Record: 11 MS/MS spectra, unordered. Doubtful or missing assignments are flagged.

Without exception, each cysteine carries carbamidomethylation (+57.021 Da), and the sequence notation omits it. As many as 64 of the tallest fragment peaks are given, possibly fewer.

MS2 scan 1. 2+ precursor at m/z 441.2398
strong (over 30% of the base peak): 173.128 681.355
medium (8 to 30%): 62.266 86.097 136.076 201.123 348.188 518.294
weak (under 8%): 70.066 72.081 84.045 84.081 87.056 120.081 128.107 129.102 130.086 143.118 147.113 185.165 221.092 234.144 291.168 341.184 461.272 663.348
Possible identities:
1. SLYGLGGSK (prob. 99%)
Modified residues: none
Precursor mass error: -0.4 ppm
Backbone bonds with an ion: 7 of 8
Peaks accounted for: 84.081 is K-NH3 immonium | 86.097 is L/I immonium | 129.102 is y1-H2O | 130.086 is y1-NH3 | 136.076 is Y immonium | 147.113 is y1 | 173.128 is a2 | 201.123 is b2 | 221.092 is YG internal | 234.144 is y2 | 291.168 is y3 | 341.184 is y7²⁺ | 348.188 is y4 | 461.272 is y5 | 518.294 is y6 | 663.348 is y7-H2O | 681.355 is y7

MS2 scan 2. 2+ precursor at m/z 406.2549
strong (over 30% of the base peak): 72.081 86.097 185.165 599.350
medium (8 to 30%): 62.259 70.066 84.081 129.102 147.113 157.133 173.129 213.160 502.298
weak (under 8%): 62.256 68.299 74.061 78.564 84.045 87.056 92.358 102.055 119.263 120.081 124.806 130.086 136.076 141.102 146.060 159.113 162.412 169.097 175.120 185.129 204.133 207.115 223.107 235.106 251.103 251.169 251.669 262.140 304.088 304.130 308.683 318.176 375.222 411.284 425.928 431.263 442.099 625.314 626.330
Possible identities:
1. VLPALNGK (prob. 95%)
Modified residues: none
Precursor mass error: -1.3 ppm
Backbone bonds with an ion: 6 of 7
Peaks accounted for: 70.066 is P immonium | 72.081 is V immonium | 84.081 is K-NH3 immonium | 86.097 is L/I immonium | 87.056 is N immonium | 129.102 is y1-H2O | 130.086 is y1-NH3 | 141.102 is PA-CO internal | 147.113 is y1 | 157.133 is AL-CO internal | 169.097 is PA internal | 185.129 is AL internal | 185.165 is a2 | 204.133 is y2 | 213.160 is b2 | 318.176 is y3 | 431.263 is y4 | 502.298 is y5 | 599.350 is y6

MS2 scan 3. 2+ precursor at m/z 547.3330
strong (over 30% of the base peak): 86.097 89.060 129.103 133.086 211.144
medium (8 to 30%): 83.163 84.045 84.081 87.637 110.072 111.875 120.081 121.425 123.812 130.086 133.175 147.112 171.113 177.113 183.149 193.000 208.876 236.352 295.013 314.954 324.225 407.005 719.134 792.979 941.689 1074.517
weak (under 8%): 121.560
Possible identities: none found

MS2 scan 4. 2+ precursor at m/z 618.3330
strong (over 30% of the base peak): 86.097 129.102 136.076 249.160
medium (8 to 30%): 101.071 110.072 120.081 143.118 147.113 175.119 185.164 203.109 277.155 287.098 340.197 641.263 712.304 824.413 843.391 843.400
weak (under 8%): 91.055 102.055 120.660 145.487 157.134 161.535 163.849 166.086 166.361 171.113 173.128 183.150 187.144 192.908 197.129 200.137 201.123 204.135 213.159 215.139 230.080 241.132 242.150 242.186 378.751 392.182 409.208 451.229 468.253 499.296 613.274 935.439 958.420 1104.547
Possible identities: no peptide assigned

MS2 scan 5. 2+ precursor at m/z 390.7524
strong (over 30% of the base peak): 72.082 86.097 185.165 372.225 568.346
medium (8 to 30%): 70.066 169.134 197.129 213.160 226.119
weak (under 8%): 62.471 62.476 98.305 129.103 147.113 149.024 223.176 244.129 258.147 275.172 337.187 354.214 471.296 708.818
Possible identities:
1. VLPVPQK (prob. 85%)
Modified residues: none
Precursor mass error: -0.4 ppm
Backbone bonds with an ion: 5 of 6
Peaks accounted for: 70.066 is P immonium | 72.082 is V immonium | 86.097 is L/I immonium | 129.103 is y1-H2O | 147.113 is y1 | 169.134 is PV-CO internal | 185.165 is a2 | 197.129 is PV internal | 213.160 is b2 | 226.119 is PQ internal | 258.147 is y2-NH3 | 275.172 is y2 | 354.214 is y3-H2O | 372.225 is y3 | 471.296 is y4 | 568.346 is y5

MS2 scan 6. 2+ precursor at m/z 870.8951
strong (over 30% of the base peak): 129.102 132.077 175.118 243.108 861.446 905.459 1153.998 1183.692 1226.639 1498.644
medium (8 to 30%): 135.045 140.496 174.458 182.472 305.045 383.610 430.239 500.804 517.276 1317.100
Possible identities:
1. NQYDTDVTTWSPTGR (prob. 90%)
Modified residues: none
Precursor mass error: +0.3 ppm
Backbone bonds with an ion: 5 of 14
Peaks accounted for: 175.118 is y1 | 243.108 is b2 | 430.239 is y4 | 517.276 is y5 | 905.459 is y8

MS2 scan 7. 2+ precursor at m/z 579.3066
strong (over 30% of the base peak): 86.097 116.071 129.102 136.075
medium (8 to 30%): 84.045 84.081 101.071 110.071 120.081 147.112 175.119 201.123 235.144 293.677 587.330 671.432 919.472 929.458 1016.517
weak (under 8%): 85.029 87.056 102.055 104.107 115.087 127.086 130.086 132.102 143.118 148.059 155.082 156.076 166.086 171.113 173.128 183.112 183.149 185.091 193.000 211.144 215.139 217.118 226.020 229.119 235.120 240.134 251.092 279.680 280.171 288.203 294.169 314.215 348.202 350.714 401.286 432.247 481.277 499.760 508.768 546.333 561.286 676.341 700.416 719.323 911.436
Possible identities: unassigned

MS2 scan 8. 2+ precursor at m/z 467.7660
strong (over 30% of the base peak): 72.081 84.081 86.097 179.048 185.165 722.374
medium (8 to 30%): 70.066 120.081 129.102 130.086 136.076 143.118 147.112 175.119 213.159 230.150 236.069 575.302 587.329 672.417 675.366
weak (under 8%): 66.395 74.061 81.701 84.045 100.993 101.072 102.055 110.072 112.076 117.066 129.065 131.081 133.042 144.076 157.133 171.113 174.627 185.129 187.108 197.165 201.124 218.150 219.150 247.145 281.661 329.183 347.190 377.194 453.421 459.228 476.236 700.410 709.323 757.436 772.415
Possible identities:
1. VIFVEEAK (prob. 95%)
Modified residues: none
Precursor mass error: +0.3 ppm
Backbone bonds with an ion: 6 of 7
Peaks accounted for: 72.081 is V immonium | 84.045 is E-H2O immonium | 84.081 is K-NH3 immonium | 86.097 is L/I immonium | 102.055 is E immonium | 120.081 is F immonium | 129.102 is y1-H2O | 130.086 is y1-NH3 | 147.112 is y1 | 185.165 is a2 | 201.124 is y2-NH3 | 213.159 is b2 | 218.150 is y2 | 219.150 is FV-CO internal | 247.145 is FV internal | 329.183 is y3-H2O | 347.190 is y3 | 476.236 is y4 | 575.302 is y5 | 722.374 is y6

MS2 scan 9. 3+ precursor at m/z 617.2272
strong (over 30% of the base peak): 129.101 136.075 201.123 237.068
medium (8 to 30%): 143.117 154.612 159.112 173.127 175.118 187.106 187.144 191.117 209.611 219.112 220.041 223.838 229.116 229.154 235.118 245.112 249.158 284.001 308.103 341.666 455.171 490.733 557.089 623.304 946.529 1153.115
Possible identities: no reliable match

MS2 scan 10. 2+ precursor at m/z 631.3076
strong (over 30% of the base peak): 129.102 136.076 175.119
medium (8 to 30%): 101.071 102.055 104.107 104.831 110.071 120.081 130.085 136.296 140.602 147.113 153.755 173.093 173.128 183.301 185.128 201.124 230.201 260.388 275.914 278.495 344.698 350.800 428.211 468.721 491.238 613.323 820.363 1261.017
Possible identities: no reliable match

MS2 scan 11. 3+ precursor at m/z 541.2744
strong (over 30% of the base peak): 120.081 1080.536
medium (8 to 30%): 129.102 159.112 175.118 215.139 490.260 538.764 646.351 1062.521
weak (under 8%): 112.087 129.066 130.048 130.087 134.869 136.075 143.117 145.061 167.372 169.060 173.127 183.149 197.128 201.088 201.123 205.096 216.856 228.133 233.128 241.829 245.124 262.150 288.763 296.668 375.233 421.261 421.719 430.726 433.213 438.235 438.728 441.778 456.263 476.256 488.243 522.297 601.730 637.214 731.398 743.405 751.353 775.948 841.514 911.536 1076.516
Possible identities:
1. EIFGVTDEDAEKLR (prob. 75%)
Peaks accounted for: 112.087 is R-NH3 immonium | 120.081 is F immonium | 175.118 is y1 | 215.139 is a2 | 421.719 is y7-H2O²⁺ | 430.726 is y7²⁺ | 488.243 is y8²⁺ | 538.764 is y9²⁺ | 731.398 is y6 | 1076.516 is y9

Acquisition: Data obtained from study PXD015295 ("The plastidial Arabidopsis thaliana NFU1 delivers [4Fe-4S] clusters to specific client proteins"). Species of origin: Arabidopsis thaliana. Digestion protease: trypsin. The instrument in this experiment was Q Exactive. Note that fragments of known charge are reported as if singly charged.